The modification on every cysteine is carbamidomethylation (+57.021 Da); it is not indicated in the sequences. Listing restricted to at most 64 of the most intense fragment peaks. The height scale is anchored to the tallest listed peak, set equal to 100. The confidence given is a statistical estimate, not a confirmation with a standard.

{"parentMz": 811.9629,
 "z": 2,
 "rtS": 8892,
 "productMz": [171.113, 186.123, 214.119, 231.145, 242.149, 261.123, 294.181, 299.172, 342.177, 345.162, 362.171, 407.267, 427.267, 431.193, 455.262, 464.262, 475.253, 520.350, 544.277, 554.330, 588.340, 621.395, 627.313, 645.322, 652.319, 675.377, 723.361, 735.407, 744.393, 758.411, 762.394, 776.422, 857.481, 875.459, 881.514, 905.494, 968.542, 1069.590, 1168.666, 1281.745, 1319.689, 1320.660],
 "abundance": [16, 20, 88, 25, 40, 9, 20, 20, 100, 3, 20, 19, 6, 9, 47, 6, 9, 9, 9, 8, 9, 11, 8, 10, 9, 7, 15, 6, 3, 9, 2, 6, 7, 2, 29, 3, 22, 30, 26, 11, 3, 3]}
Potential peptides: {"[Carbamyl]-GIQIVTSPYTILFK": "90%"}
Modified residues: carbamylation on the N-terminus; Molecular formula: C77H123N17O21; Calculated mass: 1621.9079 Da; Mass error: +2.0 ppm; Bond coverage: 10 of 13; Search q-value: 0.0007; Residues whose order the peaks leave open: G1-I2, P8-Y9, F13-K14
Labelled peaks: 294.181 is y2 +FK, 407.267 is y3 +L, 520.350 is y4 +I, 621.395 is y5 +T, 881.514 is y7 +PY, 968.542 is y8 +S, 1069.590 is y9 +T, 1168.666 is y10 +V, 1281.745 is y11 +I, 214.119 is b2 +[Carbamyl]-GI, 342.177 is b3 +Q, 455.262 is b4 +I, 554.330 is b5 +V, 186.123 is a2, 427.267 is a4, 242.149 is IQ internal, 261.123 is PY internal, 362.171 is PYT internal, 475.253 is PYTI internal, 588.340 is PYTIL internal, 735.407 is PYTILF internal

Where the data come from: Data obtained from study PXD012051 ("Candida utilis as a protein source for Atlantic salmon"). Species sampled: Salmo salar. Sample conditions: material: blood plasma. Proteolysis: trypsin. Measurements were performed with Q Exactive as the instrument.